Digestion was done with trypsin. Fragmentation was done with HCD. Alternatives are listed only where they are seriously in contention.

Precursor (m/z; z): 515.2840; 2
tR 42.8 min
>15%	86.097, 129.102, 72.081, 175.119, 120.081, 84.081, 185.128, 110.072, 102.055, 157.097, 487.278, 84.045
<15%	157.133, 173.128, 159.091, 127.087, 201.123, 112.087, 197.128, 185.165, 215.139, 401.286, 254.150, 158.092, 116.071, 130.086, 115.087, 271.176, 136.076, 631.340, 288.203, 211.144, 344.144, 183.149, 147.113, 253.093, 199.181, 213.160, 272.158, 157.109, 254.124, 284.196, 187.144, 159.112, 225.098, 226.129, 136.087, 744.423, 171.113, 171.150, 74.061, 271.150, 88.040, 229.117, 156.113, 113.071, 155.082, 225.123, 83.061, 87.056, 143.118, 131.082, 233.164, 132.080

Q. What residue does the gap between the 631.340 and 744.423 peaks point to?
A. The peaks are 113.083 apart, matching leucine or isoleucine (L/I) with residue mass 113.084.

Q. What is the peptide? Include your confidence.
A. {"GVELDN[+0.9840]IIR": 0.98}

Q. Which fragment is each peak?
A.
- 86.097: immonium L/I
- 129.102: a2
- 72.081: immonium V
- 175.119: y1
- 102.055: immonium E
- 157.097: b2
- 84.045: immonium E-H2O
- 201.123: int(VE-CO)
- 112.087: immonium R-NH3
- 401.286: y3
- 158.092: y1-NH3
- 271.176: y2-NH3
- 631.340: y5
- 288.203: y2
- 344.144: int(LDN[+0.9840])
- 157.109: y1-H2O
- 744.423: y6
- 88.040: immonium D
- 229.117: int(VE)

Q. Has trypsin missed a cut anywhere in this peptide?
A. No missed cleavages.